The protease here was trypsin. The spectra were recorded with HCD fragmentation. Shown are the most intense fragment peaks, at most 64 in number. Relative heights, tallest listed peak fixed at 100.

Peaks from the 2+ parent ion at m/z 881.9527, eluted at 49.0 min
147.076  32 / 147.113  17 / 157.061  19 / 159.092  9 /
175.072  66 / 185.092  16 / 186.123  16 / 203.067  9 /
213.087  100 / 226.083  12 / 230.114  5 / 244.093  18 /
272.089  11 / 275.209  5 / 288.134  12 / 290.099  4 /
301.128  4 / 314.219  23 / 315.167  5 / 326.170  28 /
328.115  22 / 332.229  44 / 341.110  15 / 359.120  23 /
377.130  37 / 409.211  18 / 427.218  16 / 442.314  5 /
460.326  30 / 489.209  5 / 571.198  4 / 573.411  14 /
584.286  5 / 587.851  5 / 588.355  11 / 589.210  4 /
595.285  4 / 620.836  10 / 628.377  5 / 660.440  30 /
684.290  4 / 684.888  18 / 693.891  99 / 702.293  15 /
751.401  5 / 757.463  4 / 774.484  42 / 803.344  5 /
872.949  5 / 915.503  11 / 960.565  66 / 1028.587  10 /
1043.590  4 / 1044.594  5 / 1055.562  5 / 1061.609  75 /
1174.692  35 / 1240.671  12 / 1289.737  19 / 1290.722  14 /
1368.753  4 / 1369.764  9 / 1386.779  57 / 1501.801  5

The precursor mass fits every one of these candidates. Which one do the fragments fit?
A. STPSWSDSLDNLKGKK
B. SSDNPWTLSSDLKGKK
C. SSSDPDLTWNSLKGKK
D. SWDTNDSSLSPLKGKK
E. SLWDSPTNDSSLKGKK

It's C: SSSDPDLTWNSLKGKK.

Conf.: high
Fragment annotation: 147.113 = y1+; 275.209 = y2+; 332.229 = y3+; 460.326 = y4+; 573.411 = y5+; 660.440 = y6+; 774.484 = y7+; 960.565 = y8+; 1061.609 = y9+; 1174.692 = y10+; 587.851 = y10++; 1289.737 = y11+; 1386.779 = y12+; 693.891 = y12++; 1501.801 = y13+; 751.401 = y13++; 175.072 = b2+; 377.130 = b4+; 589.210 = b6+; 702.293 = b7+; 803.344 = b8+; 314.219 = y3-H2O+; 442.314 = y4-H2O+; 757.463 = y7-NH3+; 1043.590 = y9-H2O+; 1044.594 = y9-NH3+; 1368.753 = y12-H2O+; 1369.764 = y12-NH3+; 684.888 = y12-H2O++; 157.061 = b2-H2O+; 244.093 = b3-H2O+; 359.120 = b4-H2O+; 571.198 = b6-H2O+; 684.290 = b7-H2O+; 147.076 = a2+; 872.949 = p-H2O++; 185.092 = int DP-CO; 186.123 = int KG; 203.067 = int SD; 213.087 = int DP; 272.089 = int SSD-H2O; 288.134 = int TW; 290.099 = int SSD; 301.128 = int WN; 315.167 = int NSL; 326.170 = int PDL; 328.115 = int DPD; 427.218 = int PDLT; 489.209 = int TWNS; 159.092 = Imm-W